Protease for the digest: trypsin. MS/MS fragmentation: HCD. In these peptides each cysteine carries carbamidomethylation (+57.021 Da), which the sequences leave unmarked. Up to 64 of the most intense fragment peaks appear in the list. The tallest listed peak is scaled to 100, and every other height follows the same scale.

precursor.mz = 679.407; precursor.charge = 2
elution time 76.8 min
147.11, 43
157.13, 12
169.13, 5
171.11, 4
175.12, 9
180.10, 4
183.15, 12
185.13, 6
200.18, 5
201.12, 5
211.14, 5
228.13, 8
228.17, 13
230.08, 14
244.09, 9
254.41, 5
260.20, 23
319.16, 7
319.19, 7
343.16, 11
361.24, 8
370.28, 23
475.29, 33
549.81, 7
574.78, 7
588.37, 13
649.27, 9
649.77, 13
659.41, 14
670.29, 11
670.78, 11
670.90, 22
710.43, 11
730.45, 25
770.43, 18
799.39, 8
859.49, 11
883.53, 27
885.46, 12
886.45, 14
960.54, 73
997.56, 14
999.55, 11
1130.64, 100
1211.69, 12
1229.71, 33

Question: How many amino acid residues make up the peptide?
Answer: 13 amino acid residues.

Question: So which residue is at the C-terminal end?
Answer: K, lysine.

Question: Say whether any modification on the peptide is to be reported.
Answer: No, none.

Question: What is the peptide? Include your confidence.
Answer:
#1 KVGLTEAAINTLK (99%)

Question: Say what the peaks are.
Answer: y(1)+ = 147.11 | internal AI-CO = 157.13 | internal GL = 171.11 | internal AI = 185.13 | a(2)+ = 200.18 | b(2)-NH3+ = 211.14 | internal IN = 228.13 | b(2)+ = 228.17 | y(2)+ = 260.20 | y(3)+ = 361.24 | y(4)+ = 475.29 | b(11)++ = 549.81 | y(5)+ = 588.37 | y(6)+ = 659.41 | parent-NH3++ = 670.90 | y(7)+ = 730.45 | b(8)+ = 770.43 | y(8)+ = 859.49 | b(9)+ = 883.53 | y(9)+ = 960.54 | b(10)+ = 997.56 | y(11)+ = 1130.64 | b(12)+ = 1211.69 | y(12)+ = 1229.71

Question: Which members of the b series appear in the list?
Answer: b2, b8, b9, b10, b11 and b12.

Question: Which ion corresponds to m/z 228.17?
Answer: Assignment for m/z 228.17: b(2)+, i.e. the first 2 residues (KV), charge 1+.

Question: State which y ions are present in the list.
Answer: y1, y2, y3, y4, y5, y6, y7, y8, y9, y11 and y12.